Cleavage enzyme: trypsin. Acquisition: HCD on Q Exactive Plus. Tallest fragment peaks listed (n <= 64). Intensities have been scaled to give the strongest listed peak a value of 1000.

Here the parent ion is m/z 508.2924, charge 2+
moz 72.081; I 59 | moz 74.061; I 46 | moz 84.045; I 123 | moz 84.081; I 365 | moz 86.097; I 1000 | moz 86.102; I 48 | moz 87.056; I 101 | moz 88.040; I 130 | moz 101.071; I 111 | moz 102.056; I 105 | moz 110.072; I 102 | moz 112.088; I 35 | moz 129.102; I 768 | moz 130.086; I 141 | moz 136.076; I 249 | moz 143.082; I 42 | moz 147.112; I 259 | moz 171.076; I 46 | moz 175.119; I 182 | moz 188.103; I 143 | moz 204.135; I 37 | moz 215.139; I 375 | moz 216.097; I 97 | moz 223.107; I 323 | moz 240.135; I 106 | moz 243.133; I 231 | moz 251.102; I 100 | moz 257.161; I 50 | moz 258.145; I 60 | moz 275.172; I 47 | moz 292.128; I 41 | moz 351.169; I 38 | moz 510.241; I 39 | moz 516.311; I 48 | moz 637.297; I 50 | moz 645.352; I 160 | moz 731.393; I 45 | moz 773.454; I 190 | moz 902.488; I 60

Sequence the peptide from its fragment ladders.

The precursor appears at m/z 508.2924 with charge 2+; its neutral mass is 1014.570 Da.

Start at 19.018 (water plus a proton) and follow the y series from the C-terminus:
y1 147.112: +128.094 = K
y2 275.172: +128.060 = Q
y4 516.311: +241.139 = a gap that may be L/I + Q (this step gives no order)
y5 645.352: +129.041 = E
y6 773.454: +128.102 = K
y7 902.488: +129.034 = E
From: last y ion; to: whole peptide (MH+); difference: 113.09 = L/I

Sequence with mass gaps: LEKE[241.139 Da]QK. Leu and Ile weigh the same, so both are written L.

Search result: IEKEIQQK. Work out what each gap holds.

241.139: IQ, 241.143 by calculation
Its calculated mass is 1014.571 Da, and the precursor gives 1014.570.

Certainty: 0.99
Fragment ions: 147.11: y1 | 275.17: y2 | 516.31: y4 | 645.35: y5 | 773.45: y6 | 902.49: y7 | 243.13: b2 | 129.10: y1-H2O | 130.09: y1-NH3 | 257.16: y2-H2O | 258.15: y2-NH3 | 215.14: a2 | 84.05: imm. E-H2O | 84.08: imm. K-NH3 | 86.10: imm. L/I | 101.07: imm. Q | 102.06: imm. E